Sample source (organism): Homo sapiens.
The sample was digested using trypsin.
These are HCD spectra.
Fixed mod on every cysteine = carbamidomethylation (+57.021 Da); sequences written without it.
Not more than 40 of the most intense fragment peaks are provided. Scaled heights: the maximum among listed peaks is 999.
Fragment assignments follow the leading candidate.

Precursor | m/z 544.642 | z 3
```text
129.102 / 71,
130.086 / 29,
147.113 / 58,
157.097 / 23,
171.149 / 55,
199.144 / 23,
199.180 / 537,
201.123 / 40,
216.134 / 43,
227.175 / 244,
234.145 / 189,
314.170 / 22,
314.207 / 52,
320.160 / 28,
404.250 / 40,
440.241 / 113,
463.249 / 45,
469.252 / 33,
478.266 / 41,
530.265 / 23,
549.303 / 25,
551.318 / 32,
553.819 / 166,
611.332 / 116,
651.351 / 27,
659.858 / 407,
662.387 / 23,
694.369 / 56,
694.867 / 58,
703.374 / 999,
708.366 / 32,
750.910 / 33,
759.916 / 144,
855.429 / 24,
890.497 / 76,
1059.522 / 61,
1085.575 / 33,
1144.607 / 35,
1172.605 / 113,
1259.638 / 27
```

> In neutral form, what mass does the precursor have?
(m/z − 1.00728) × 3 = 1630.904 Da.

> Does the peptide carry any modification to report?
No modifications to list.

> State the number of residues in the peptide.
A total of 15 residues.

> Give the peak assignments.
m/z 147.113: y1
m/z 234.145: y2
m/z 404.250: y4
m/z 551.318: y5
m/z 553.819: y10 2+
m/z 611.332: y11 2+
m/z 659.858: y12 2+
m/z 440.241: y12 3+
m/z 703.374: y13 2+
m/z 469.252: y13 3+
m/z 759.916: y14 2+
m/z 227.175: b2
m/z 314.207: b3
m/z 129.102: y1-H2O
m/z 130.086: y1-NH3
m/z 216.134: y2-H2O
m/z 651.351: y12-NH3 2+
m/z 694.369: y13-H2O 2+
m/z 694.867: y13-NH3 2+
m/z 750.910: y14-H2O 2+
m/z 199.180: a2
m/z 201.123: internal LS

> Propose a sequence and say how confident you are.
LLSPDSIRAQFGISK (prob. 0.99)